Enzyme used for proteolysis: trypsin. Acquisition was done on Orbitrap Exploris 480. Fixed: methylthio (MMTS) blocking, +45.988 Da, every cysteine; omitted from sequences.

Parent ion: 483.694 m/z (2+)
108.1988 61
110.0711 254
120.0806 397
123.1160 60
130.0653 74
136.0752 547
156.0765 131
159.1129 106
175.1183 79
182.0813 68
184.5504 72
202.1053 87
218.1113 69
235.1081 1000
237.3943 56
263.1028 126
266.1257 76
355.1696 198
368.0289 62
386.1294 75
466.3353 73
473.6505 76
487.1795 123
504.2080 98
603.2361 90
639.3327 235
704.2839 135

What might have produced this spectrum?
DFTCVHQA
Match confidence: 95%

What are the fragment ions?
110.0711 [Imm-H] | 120.0806 [Imm-F] | 218.1113 [y2] | 235.1081 [a2] | 263.1028 [b2] | 266.1257 [int HQ] | 355.1696 [y3] | 386.1294 [int CVH] | 487.1795 [int TCVH] | 603.2361 [y5] | 704.2839 [y6]

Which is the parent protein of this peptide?
Plasma protease C1 inhibitor (SERPING1, P05155), residues 202 to 209.

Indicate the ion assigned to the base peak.
m/z 235.1081 corresponds to a2, i.e. the first 2 residues (DF), charge 1+, minus CO.

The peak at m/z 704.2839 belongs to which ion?
m/z 704.2839 = y6; the last 6 residues (TCVHQA), charge 1+.

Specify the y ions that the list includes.
y2, y3, y5 and y6.